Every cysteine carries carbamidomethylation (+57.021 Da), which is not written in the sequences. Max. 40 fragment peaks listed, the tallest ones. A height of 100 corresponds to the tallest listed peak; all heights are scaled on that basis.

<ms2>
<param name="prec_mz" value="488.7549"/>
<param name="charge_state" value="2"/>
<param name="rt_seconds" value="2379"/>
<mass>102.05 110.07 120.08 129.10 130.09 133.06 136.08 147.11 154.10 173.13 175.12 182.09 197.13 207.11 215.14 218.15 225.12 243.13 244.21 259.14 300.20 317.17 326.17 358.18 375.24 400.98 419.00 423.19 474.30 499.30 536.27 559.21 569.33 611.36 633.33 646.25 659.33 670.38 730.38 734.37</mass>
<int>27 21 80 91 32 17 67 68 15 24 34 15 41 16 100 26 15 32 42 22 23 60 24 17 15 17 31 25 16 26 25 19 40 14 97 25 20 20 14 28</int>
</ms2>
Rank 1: ELTPLM(ox)EK
How sure: 0.99
Modified residues: oxidation on M6
Elemental formula: C42H73N9O15S
Theoretical neutral mass: 975.4947 Da
Explained intensity: 52%
Protein match: Ras GTPase-activating protein, putative (EHI_182780, C4LV59)
Residues: 95-102
Order not shown by the fragments: E1-L2, M6-E7
Peak labels:
* 102.05 = a1+
* 129.10 = y1-H2O+
* 130.09 = y1-NH3+
* 147.11 = y1+
* 215.14 = a2+
* 225.12 = b2-H2O+
* 243.13 = b2+
* 317.17 = y5++
* 326.17 = b3-H2O+
* 358.18 = int(PLM(ox))
* 423.19 = y3+
* 536.27 = y4+
* 569.33 = y5-CH4SO+
* 633.33 = y5+
* 670.38 = y6-CH4SO+
* 734.37 = y6+

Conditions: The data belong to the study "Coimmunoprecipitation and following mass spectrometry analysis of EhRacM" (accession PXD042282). Source species: Entamoeba histolytica HM-1:IMSS. The proteins were cleaved with trypsin. Run on Orbitrap Fusion Lumos.